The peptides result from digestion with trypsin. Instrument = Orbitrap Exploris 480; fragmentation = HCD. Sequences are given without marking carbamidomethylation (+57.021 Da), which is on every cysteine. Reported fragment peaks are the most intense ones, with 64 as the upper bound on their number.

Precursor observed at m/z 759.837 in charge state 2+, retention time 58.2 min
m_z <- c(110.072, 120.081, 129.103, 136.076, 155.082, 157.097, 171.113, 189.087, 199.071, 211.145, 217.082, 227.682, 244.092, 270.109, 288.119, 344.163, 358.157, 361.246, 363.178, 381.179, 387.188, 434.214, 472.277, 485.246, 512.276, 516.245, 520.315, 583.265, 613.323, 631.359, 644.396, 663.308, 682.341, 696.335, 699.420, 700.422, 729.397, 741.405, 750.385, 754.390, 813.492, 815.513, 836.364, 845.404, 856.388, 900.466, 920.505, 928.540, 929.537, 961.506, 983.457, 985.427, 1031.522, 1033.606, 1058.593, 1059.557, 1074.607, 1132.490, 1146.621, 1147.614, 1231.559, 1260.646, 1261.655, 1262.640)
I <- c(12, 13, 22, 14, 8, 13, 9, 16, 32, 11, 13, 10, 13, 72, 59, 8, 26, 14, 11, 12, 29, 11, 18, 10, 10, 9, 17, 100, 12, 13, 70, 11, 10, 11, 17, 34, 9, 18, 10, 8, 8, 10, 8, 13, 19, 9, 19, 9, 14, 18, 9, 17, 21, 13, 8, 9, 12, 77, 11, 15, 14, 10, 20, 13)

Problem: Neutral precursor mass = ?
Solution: The calculation (m/z − 1.00728) × 2 returns 1517.659 Da.

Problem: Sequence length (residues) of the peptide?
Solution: Residue count: 13.

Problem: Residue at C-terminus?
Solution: Methionine, M.

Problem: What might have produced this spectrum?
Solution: DTAVFECLPQHAM (99%)

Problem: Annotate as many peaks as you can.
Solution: imm(H) (110.072), imm(F) (120.081), internal AV (171.113), a2 (189.087), b2-H2O (199.071), internal LP (211.145), b2 (217.082), b3-H2O (270.109), b3 (288.119), y3 (358.157), internal PQH (363.178), b4 (387.188), internal PQHA (434.214), b5-H2O (516.245), y5 (583.265), b6 (663.308), y7 (856.388), y8 (985.427), y9 (1132.490), y10 (1231.559)

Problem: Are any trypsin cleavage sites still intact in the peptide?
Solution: Count: 0.

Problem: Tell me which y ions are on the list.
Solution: y3, y5, y7, y8, y9 and y10.

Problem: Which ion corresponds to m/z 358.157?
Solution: The peak at m/z 358.157 is assigned to y3, which represents the last 3 residues (HAM), charge 1+.

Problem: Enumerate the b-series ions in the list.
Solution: b2, b3, b4 and b6.